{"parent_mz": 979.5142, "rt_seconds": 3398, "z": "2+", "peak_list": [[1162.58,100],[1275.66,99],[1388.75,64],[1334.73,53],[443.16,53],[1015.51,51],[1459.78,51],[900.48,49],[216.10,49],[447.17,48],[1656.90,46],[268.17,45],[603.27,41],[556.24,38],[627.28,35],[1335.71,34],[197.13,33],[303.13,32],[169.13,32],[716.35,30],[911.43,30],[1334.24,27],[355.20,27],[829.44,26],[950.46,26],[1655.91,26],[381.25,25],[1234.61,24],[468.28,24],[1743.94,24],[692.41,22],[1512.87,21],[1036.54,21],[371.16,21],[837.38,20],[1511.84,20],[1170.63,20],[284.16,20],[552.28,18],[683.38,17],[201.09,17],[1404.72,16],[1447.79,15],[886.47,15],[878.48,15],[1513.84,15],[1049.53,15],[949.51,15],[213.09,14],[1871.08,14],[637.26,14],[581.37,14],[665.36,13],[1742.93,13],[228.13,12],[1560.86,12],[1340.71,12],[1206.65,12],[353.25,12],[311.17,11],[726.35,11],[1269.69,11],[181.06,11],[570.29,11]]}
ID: SQSPVALLFDALLRPDTD, firm
Elemental formula: C87H140N22O29
Calculated monoisotopic mass: 1957.0157 Da
Mass error: -0.9 ppm
Backbone bonds with an ion: 12 of 17
Source protein: Oxidative stress-induced growth inhibitor 1 (OSGIN1, Q9UJX0)
Position in protein: 81-98
Taxon: Homo sapiens
Peak annotations:
1162.58 → y10
1275.66 → y11
1388.75 → y12
1015.51 → y9
1459.78 → y13
900.48 → y8
216.10 → b2
447.17 → y4
1656.90 → y15 isotope
268.17 → PVA internal
603.27 → y5
197.13 → PV internal
303.13 → b3
169.13 → PV-CO internal
716.35 → y6
355.20 → SPVA internal
829.44 → y7
1655.91 → y15
381.25 → PVAL internal
1743.94 → y16 isotope
1511.84 → b14
284.16 → SPV internal
552.28 → b6-H2O
683.38 → b7
213.09 → PD internal
665.36 → b7-H2O
1742.93 → y16
570.29 → b6

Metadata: This one is from Homo sapiens. These are HCD spectra.